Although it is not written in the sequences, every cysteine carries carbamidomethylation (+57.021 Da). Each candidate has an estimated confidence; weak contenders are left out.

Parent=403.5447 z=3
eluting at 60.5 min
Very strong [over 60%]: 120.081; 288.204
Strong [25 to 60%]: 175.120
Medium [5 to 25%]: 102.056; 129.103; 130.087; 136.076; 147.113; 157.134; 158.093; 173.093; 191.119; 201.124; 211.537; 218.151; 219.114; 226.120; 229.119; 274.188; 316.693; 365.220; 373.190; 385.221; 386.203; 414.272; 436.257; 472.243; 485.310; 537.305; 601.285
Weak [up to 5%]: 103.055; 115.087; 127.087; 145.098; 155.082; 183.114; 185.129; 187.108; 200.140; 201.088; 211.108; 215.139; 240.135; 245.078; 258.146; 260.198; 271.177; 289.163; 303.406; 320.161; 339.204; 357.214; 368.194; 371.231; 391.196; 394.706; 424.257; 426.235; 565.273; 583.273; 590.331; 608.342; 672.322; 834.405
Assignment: KEVDEATAFAK (confidence 99%)
Modifications: none
Monoisotopic mass: 1207.6085 Da
Error: +3.1 ppm
Intensity explained: 43%
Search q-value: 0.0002
Source protein: Pyruvate dehydrogenase E1 component subunit alpha (Pdha1, Q7KVX1)
Residues whose order the peaks leave open: K1-E2
Interpreted peaks:
102.056,immonium E
120.081,immonium F
129.103,y1-H2O
130.087,y1-NH3
147.113,y1
183.114,y3^2+
200.140,y2-H2O
201.124,y2-NH3
218.151,y2
240.135,b2-H2O
258.146,b2
320.161,int. TAF
339.204,b3-H2O
357.214,b3
365.220,y3
391.196,int. ATAF
436.257,y4
472.243,b4
537.305,y5
583.273,b5-H2O
590.331,y6-H2O
601.285,b5
608.342,y6
672.322,b6
834.405,y8-H2O

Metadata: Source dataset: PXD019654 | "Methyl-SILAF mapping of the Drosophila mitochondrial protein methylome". Origin (species): Drosophila melanogaster. Proteins were proteolysed with trypsin. The peptide ions were fragmented by HCD.